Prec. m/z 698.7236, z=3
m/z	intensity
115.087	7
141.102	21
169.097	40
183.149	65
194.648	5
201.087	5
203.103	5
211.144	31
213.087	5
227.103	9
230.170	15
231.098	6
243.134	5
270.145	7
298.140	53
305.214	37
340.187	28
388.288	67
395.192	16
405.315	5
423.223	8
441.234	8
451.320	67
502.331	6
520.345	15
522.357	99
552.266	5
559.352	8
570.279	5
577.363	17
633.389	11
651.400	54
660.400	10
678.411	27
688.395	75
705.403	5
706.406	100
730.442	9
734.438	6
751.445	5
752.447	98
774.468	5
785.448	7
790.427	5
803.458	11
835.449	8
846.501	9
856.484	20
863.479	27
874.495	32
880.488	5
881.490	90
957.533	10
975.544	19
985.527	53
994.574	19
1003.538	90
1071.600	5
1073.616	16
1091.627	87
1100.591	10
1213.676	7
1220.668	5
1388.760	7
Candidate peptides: {"EGSK(+304.21)PAEPIETEAK(+304.21)": "99%"}
Mods: a TMTpro tag on K4 and a TMTpro tag on K14
Elemental formula: C79[13C]14H154N18[15N]4O31
Theoretical neutral mass: 2093.1501 Da
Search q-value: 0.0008
Protein match: Protein TANC1 (Tanc1, Q6F6B3)
Protein positions: 108-121
Protein's organism: Rattus norvegicus
Precursor neutral mass: 2093.149 Da
Order not shown by the fragments: E1-K4
Peak identities: 706.406: b4, 522.357: y2, 752.447: y4, 881.490: y5, 1003.538: b7, 1091.627: y7, 688.395: b4-18, 451.320: y1, 183.149: int. PI-28, 651.400: y3, 298.140: int. PAE, 985.527: b7-18, 169.097: int. PA, 305.214: cleaved tag, 874.495: b6, 211.144: int. PI, 340.187: int. EPI, 863.479: y5-18, 678.411: a4, 141.102: int. PA-28, 856.484: b6-18, 975.544: a7, 994.574: y6, 577.363: int. GSK(+304.21), 1073.616: y7-18, 395.192: int. PAEP, 520.345: int. SK(+304.21), 633.389: y3-18, 803.458: b5, 1100.591: b8, 846.501: a6, 227.103: int. EP, 730.442: int. K(+304.21)PAE, 559.352: int. GSK(+304.21)-18, 441.234: int. PIET, 785.448: b5-18, 1388.760: y10, 1213.676: b9, 502.331: int. SK(+304.21)-18, 231.098: int. ET, 734.438: y4-18, 213.087: int. ET-18, 201.087: int. AE, 203.103: int. ET-28, 570.279: int. PIETE, 243.134: int. IE, 1220.668: y8

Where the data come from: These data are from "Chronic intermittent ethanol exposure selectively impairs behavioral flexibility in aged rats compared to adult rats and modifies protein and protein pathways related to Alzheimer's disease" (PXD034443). The biological source of the sample is Rattus norvegicus. Sample details: material: hippocampus; time: young adult (8 weeks old at start); tmt mix: ethanol gavage and water gavage rats; fraction: 10. Digestion enzyme: trypsin. Acquisition was done on Q Exactive HF.